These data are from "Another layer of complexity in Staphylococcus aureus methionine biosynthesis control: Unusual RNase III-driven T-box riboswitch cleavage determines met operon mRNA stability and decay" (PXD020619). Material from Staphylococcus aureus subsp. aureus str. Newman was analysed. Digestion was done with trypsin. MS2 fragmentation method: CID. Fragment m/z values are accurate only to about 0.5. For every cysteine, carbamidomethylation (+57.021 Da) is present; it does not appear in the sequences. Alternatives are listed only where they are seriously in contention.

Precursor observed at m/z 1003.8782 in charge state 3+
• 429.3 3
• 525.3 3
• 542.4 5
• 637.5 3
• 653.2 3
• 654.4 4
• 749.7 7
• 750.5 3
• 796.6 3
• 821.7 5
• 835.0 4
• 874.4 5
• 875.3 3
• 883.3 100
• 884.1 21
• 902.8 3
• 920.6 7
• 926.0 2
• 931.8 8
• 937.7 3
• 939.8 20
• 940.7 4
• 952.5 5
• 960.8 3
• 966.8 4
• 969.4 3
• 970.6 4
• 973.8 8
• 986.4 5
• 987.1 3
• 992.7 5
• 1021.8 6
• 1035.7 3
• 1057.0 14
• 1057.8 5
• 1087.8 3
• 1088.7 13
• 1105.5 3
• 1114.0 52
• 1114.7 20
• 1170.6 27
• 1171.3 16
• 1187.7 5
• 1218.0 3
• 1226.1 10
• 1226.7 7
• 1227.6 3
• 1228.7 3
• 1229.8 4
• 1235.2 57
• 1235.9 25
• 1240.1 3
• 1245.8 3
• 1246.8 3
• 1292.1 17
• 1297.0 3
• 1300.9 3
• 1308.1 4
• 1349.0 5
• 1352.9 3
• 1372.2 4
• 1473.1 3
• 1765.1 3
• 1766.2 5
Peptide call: LSNNIEINAYIPGIGHNLQEHSVVLVR[+10.0083], 0.90
Mods: a heavy SILAC label on R27; Precursor mass error: +1.9 ppm; Intensity explained: 57%; Backbone bonds with an ion: 9 of 26; Protein: Small ribosomal subunit protein uS12 (rpsL, A6QEJ7)
Fragment annotation: b4 (429.3); b5-NH3 (525.3); b5 (542.4); b6-NH3 (654.4); y13^2 (749.7); y16^2 (883.3); y17^2 (939.8); b9-NH3 (952.5); b9 (969.4); y19^2 (1057.0); y20^2 (1114.0); b10-H2O (1114.7); y21^2 (1170.6); y22-NH3^2 or y22-H2O^2 (1226.1); y22^2 (1235.2); b11 (1245.8); b11 isotope (1246.8); y16 (1765.1)